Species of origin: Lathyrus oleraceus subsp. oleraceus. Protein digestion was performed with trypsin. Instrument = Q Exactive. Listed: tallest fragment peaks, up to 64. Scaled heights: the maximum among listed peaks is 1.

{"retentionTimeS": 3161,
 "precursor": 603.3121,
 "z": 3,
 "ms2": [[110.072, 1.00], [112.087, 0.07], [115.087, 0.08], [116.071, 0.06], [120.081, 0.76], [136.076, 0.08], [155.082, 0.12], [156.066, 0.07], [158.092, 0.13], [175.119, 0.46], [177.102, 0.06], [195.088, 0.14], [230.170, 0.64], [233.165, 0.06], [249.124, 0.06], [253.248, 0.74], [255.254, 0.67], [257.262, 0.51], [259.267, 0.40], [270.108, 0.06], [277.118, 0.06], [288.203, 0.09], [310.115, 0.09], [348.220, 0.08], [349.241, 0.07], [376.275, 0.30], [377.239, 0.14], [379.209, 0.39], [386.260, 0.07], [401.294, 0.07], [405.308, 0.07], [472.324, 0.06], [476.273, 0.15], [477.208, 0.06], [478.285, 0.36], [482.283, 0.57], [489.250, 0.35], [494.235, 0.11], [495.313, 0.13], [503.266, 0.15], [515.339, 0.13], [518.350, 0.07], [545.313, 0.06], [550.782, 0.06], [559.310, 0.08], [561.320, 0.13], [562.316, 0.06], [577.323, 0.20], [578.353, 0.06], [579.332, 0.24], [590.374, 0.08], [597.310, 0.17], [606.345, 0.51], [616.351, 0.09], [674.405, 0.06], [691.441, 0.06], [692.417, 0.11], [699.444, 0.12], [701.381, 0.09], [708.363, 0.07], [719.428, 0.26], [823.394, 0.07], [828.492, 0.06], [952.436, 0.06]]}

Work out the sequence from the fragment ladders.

The neutral mass of the precursor (m/z 603.3121, 3+) is 1806.914 Da.

y-ion series, C-terminus onward, starting at 19.018 (water plus a proton):
y1 175.119: +156.101 = R
y3 379.209: +204.090 = a gap, perhaps F + G
y4 494.235: +115.026 = perhaps D
y6 708.363: +214.128 = a gap, perhaps L/I + T
y7 823.394: +115.031 = D
y8 952.436: +129.042 = E
From the end of the y ladder to the whole peptide (MH+): 855.49 = a gap, left open

In the b series, reading runs from the N-terminus and begins at a proton (1.007):
b1 377.239: +376.232 = F with the terminal +229.16
b2 478.285: +101.046 = T
b3 606.345: +128.060 = Q
b4 719.428: +113.083 = L/I

The complement of y 952.436 lies 137.07 from b 719.428: H

What the steps support is [+229.1629]-FTQLHED[214.128][115.026][204.090]R; they leave the rest open. Each L may be isoleucine.

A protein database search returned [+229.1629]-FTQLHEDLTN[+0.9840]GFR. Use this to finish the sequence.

214.128: LT, 214.132 by calculation
115.026: N[+0.9840], 115.027 by calculation
204.090: GF, 204.090 by calculation
The whole peptide comes to 1806.910 Da, against 1806.914 measured.

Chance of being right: 99%
Annotation:
175.119 → y1
379.209 → y3
494.235 → y4
708.363 → y6
823.394 → y7
952.436 → y8
377.239 → b1
478.285 → b2
606.345 → b3
719.428 → b4
550.782 → b7^2
158.092 → y1-NH3
477.208 → y4-NH3
349.241 → a1
578.353 → a3
597.310 → precursor-H2O^3
110.072 → H immonium
112.087 → R-NH3 immonium
120.081 → F immonium
230.170 → cleaved tag